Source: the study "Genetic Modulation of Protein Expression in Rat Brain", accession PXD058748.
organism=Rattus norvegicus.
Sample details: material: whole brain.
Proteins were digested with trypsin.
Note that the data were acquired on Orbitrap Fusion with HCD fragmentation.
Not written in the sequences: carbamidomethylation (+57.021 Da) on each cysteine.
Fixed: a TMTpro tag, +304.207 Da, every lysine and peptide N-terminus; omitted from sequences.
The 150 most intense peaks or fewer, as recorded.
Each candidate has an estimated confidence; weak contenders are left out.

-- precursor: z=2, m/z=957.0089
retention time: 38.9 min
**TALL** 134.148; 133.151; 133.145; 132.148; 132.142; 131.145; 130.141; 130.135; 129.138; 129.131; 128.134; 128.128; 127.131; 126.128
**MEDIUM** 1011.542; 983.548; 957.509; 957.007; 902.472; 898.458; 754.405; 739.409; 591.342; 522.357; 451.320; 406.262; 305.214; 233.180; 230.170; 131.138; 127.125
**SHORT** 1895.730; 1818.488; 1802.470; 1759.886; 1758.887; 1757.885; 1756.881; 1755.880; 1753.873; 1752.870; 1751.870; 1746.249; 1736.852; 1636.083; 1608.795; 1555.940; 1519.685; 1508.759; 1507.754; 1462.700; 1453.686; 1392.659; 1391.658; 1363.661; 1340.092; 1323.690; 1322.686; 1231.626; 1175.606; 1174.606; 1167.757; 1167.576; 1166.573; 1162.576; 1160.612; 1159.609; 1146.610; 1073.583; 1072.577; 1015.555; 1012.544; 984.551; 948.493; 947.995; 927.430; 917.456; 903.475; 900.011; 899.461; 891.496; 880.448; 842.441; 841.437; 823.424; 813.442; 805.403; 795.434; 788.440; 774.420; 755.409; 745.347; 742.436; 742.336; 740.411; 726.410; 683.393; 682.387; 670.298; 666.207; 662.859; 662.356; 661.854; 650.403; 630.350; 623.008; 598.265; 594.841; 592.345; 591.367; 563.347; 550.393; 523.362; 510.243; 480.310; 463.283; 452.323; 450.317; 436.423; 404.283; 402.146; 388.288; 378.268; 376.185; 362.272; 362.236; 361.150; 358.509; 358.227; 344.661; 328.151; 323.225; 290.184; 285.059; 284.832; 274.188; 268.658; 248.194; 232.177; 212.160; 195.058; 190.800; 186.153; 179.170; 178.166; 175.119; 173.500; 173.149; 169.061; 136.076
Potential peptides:
1. TGQYSGIYGCAK [0.99]
PTMs: only the fixed ones | Calculated monoisotopic mass: 1912.0010 Da | Bonds covered: 11 of 11 | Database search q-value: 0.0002 | Protein: Mitochondrial adenyl nucleotide antiporter SLC25A24 (Slc25a24, B1WC67) | Position in protein: 319-330 | Neutral mass: 1912.003 Da
Fragment matches:
- 451.320: y(1) +K
- 522.357: y(2) +A
- 682.387: y(3) +C
- 739.409: y(4) +G
- 902.472: y(5) +Y
- 1015.555: y(6) +I
- 1072.577: y(7) +G
- 1159.609: y(8) +S
- 1507.754: y(11) +GQY
- 406.262: b(1) +T
- 463.283: b(2) +G
- 591.342: b(3) +Q
- 754.405: b(4) +Y
- 841.437: b(5) +S
- 898.458: b(6) +G
- 1011.542: b(7) +I
- 1174.606: b(8) +Y
- 1231.626: b(9) +G
- 1391.658: b(10) +C
- 1462.700: b(11) +A
- 823.424: b(5)-18
- 880.448: b(6)-18
- 378.268: a(1)
- 563.347: a(3)
- 726.410: a(4)
- 813.442: a(5)
- 983.548: a(7)
- 1146.610: a(8)
- 1363.661: a(10)
- 947.995: precursor-18^2+
- 948.493: precursor-17^2+
- 957.007: precursor^2+
- 136.076: Imm-Y
- 305.214: tag ion
- 126.128: tag reporter
- 127.125: tag reporter
- 127.131: tag reporter
- 128.128: tag reporter
- 128.134: tag reporter
- 129.131: tag reporter
- 129.138: tag reporter
- 130.135: tag reporter
- 130.141: tag reporter
- 131.138: tag reporter
- 131.145: tag reporter
- 132.142: tag reporter
- 132.148: tag reporter
- 133.145: tag reporter
- 133.151: tag reporter
- 134.148: tag reporter
- 452.323: y(1) isotope
- 523.362: y(2) isotope
- 592.345: b(3) isotope
- 683.393: y(3) isotope
- 740.411: y(4) isotope
- 755.409: b(4) isotope
- 842.441: b(5) isotope
- 899.461: b(6) isotope
- 903.475: y(5) isotope
- 957.509: precursor^2+ isotope
- 984.551: a(7) isotope
- 1012.544: b(7) isotope
- 1073.583: y(7) isotope
- 1160.612: y(8) isotope
- 1175.606: b(8) isotope
- 1392.659: b(10) isotope
- 1508.759: y(11) isotope